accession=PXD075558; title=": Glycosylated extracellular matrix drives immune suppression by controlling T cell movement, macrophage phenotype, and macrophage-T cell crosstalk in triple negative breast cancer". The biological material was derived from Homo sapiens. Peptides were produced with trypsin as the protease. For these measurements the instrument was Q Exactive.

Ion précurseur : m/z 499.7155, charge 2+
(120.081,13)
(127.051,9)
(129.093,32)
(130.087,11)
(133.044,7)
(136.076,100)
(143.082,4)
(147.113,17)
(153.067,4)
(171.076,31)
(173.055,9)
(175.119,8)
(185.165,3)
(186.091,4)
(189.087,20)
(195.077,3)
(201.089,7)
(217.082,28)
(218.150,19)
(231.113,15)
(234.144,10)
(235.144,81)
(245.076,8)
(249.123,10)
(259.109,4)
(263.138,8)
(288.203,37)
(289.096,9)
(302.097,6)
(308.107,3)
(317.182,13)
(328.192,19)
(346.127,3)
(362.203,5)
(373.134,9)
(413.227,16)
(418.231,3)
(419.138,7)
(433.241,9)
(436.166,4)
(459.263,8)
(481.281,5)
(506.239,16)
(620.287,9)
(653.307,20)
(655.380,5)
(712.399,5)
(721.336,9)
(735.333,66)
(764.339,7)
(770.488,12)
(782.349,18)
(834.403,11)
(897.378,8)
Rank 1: TDEFC(cam)QAK
Est. probability: 0.99
Competing matches: -
Modified residues: carbamidomethylation on C5 | Chemical formula: C41H63N11O16S | Calculated monoisotopic mass: 997.4175 Da | Mass error: -1.0 ppm | Backbone bonds with an ion: 6 of 7 | Protein match: LEM domain-containing protein 2 (LEMD2, Q8NC56) | Residues: 257-264 | Observed mass: 997.416 Da
Fragment annotation:
- 217.08: b2
- 653.31: y5
- 189.09: a2
- 218.15: y2
- 782.35: y6
- 147.11: y1
- 506.24: y4
- 120.08: immonium F
- 130.09: y1-NH3
- 897.38: y7
- 133.04: immonium C(cam)
- 764.34: y6-H2O
- 436.17: int FC(cam)Q
- 346.13: b3